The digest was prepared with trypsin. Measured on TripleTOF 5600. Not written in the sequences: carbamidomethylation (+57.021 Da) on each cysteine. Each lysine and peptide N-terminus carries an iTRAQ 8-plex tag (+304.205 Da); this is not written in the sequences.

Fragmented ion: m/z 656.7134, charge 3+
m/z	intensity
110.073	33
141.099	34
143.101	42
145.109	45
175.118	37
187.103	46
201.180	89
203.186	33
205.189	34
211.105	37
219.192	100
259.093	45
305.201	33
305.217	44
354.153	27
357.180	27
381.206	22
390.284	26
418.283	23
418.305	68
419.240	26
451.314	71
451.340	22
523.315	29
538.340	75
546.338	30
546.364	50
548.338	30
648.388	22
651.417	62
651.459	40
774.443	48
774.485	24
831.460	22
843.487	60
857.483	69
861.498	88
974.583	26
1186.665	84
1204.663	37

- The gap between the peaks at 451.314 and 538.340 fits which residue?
  Gap: 87.026 | Match: serine (S) | Residue mass: 87.032

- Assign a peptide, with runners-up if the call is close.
  LQIDSLETILSK (0.99)

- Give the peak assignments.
  357.180 [internal QID], 418.305 [b1], 451.314 [y1], 538.340 [y2], 546.364 [b2], 843.487 [b5-H2O], 861.498 [b5], 974.583 [b6], 1186.665 [b8-H2O], 1204.663 [b8]

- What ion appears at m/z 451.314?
  The peak at m/z 451.314 is assigned to y1, which represents the last residue (K), charge 1+.